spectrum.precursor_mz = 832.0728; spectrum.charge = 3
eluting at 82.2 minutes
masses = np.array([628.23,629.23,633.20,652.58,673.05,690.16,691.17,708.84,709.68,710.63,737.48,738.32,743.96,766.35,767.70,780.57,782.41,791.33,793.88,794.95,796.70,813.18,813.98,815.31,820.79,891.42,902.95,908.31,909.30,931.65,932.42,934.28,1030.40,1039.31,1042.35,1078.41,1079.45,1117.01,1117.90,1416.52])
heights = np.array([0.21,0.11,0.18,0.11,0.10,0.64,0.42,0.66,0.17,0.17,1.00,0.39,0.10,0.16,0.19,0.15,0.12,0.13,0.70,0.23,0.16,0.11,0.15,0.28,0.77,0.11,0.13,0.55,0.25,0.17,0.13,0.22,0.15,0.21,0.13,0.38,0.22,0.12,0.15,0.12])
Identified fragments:
m/z 628.23: b6
m/z 629.23: b6 M+1
m/z 633.20: y5
m/z 690.16: y6
m/z 708.84: b13²⁺
m/z 710.63: y13²⁺
m/z 737.48: b14²⁺
m/z 791.33: b7
m/z 793.88: b15²⁺
m/z 902.95: b17²⁺
m/z 908.31: y8
m/z 909.30: y8 M+1
m/z 931.65: b18²⁺
m/z 934.28: y17²⁺ or a9
m/z 1078.41: y10
m/z 1079.45: y10 M+1
m/z 1117.01: y21-H2O²⁺
m/z 1416.52: b13
Leading candidate: [Carbamidomethyl]-SVGNNVYGNINNIGIAFGNTNER (30%)

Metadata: The sample under study is from Pieris rapae rapae. Experimental condition: health: wild-caught adult male. Proteins were digested with trypsin. MS2 spectra: CID, acquired on Orbitrap Fusion Lumos. Fragments were measured at unit resolution, so match them within 0.5 m/z.